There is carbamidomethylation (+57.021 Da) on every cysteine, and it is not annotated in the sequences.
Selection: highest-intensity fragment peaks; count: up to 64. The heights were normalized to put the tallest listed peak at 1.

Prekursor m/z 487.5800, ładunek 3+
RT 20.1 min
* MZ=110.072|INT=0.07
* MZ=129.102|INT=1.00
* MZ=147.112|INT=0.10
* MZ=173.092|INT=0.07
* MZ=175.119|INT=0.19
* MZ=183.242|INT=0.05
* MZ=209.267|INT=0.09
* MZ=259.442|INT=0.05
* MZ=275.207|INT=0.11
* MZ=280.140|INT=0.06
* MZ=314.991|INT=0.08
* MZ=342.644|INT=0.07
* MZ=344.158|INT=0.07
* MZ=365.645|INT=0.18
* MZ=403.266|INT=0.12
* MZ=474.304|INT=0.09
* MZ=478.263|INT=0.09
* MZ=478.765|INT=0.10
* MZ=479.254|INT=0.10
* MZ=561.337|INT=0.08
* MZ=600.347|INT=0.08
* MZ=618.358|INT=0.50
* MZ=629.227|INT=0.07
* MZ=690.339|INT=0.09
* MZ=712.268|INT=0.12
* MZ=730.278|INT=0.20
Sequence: AAHSM[Oxidation]DTLGSAGAKK (90%)
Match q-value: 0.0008
Organism: Homo sapiens
Precursor neutral mass: 1459.718 Da
Residues the ladder does not order: A1-H3, S4-D6, G12-A13
Peak labels:
y1+: 147.112
y2+: 275.207
y4+: 403.266
y5+: 474.304
y6+: 561.337
y7+: 618.358
b3+: 280.140
b6+: 629.227
b7+: 730.278
b7++: 365.645
y1-H2O+: 129.102
y7-H2O+: 600.347
b7-H2O+: 712.268
imm. H: 110.072

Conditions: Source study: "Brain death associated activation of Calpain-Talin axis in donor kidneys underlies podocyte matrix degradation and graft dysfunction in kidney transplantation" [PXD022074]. The origin of the sample is Homo sapiens. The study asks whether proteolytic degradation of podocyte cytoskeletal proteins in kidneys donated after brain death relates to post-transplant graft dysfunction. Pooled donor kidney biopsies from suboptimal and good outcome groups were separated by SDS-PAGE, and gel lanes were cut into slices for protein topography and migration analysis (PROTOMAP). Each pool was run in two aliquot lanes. Protease: trypsin. The instrument was Q Exactive HF.